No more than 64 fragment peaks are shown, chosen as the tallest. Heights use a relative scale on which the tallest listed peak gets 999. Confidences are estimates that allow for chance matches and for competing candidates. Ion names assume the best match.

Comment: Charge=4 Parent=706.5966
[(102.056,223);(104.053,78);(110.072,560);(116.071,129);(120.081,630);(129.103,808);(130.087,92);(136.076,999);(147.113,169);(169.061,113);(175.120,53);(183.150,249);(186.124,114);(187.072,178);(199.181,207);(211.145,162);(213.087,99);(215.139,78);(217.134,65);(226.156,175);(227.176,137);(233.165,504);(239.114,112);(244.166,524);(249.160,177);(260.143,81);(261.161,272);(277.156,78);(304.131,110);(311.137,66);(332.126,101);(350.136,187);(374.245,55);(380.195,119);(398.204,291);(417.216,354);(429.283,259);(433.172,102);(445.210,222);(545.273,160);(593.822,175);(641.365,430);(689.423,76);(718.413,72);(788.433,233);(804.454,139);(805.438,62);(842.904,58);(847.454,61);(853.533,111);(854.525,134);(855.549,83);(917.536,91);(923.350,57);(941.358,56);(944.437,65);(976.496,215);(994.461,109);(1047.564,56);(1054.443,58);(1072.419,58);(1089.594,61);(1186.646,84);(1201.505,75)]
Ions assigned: 147.11 -> y1 +K | 244.17 -> y2 +P | 429.28 -> y4 +GK | 641.37 -> y6 +PD | 788.43 -> y7 +F | 1047.56 -> y9 +MK | 842.90 -> y15++ | 994.46 -> y18++ +TSD | 187.07 -> b2 +EG | 350.14 -> b3 +Y | 129.10 -> y1-H2O | 130.09 -> y1-NH3 | 226.16 -> y2-H2O | 169.06 -> b2-H2O | 332.13 -> b3-H2O | 445.21 -> b4-H2O | 102.06 -> a1 | 186.12 -> internal-GK | 199.18 -> internal-IL-CO | 213.09 -> internal-PD | 215.14 -> internal-IT | 227.18 -> internal-IL | 233.17 -> internal-LF-CO | 249.16 -> internal-YI-CO | 260.14 -> internal-MK | 261.16 -> internal-LF | 277.16 -> internal-YI | 374.25 -> internal-ILF | 398.20 -> internal-PDGK | 104.05 -> M immonium | 110.07 -> H immonium | 120.08 -> F immonium | 136.08 -> Y immonium
Suggested sequence: EGYILFITSDHGNAEEMKFPDGKPK 90%
Modified residues: none; Elemental formula: C127H191N31O40S; Mass error: -0.4 ppm; Matched intensity: 71%; Source protein: 2,3-bisphosphoglycerate-independent phosphoglycerate mutase (emp-6, Q7S5B2); Measured neutral mass: 2822.357 Da

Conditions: Material from Neurospora crassa was analysed. The sample: strain: FGSC 2489; genotype: wild type; medium: Vogel's salts, pre-grown on 2% sucrose; treatment: cellobiose; dose: 0.5%; time: 2 minute. Proteins were cut into peptides with trypsin. Run on Q Exactive.